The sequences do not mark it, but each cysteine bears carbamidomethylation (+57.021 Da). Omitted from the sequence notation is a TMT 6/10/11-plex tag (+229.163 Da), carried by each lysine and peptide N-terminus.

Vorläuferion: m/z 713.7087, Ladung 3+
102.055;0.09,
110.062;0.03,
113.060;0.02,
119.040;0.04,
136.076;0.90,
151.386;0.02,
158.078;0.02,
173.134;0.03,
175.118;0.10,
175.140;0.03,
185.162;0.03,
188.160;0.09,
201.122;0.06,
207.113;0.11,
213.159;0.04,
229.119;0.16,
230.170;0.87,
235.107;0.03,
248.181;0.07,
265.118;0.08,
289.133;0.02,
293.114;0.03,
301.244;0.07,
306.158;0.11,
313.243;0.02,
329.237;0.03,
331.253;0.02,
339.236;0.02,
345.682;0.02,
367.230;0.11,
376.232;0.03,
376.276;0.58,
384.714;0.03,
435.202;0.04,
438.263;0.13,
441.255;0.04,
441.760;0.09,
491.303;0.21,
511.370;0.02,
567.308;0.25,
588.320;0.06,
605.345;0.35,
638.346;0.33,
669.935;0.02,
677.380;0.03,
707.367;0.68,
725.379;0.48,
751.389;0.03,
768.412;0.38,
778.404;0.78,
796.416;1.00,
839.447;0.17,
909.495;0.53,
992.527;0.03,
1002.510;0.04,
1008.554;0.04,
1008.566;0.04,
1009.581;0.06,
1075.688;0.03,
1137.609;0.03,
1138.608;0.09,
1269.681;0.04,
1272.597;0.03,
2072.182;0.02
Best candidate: HAEASAIVEYAYNDK - almost certain
Modified residues: only the fixed ones | Calculated monoisotopic mass: 2138.1050 Da | Explained intensity: 86% | Bond coverage: 14 of 14 | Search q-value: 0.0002 | Observed mass: 2138.104 Da | Order not shown by the fragments: none
Annotation:
| m/z | ion |
|---|---|
| 102.055 | imm(E) |
| 136.076 | imm(Y) |
| 201.122 | int(VE-CO) |
| 207.113 | int(YA-CO) |
| 213.159 | int(IV) |
| 229.119 | int(VE) |
| 230.170 | cleaved tag |
| 235.107 | int(YA) |
| 265.118 | int(EY-CO) |
| 293.114 | int(EY) |
| 339.236 | a1 |
| 367.230 | b1 |
| 376.276 | y1 |
| 384.714 | y4 2+ |
| 438.263 | b2 |
| 491.303 | y2 |
| 567.308 | b3 |
| 588.320 | y3-NH3 |
| 605.345 | y3 |
| 638.346 | b4 |
| 707.367 | b5-H2O |
| 725.379 | b5 |
| 751.389 | y11 2+ |
| 768.412 | y4 |
| 778.404 | b6-H2O |
| 796.416 | b6 |
| 839.447 | y5 |
| 909.495 | b7 |
| 1002.510 | y6 |
| 1008.566 | b8 |
| 1137.609 | b9 |

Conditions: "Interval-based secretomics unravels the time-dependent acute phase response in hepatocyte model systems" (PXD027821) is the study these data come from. The sample derives from Homo sapiens. The proteins underwent trypsin digestion. The measurements were made on Q Exactive.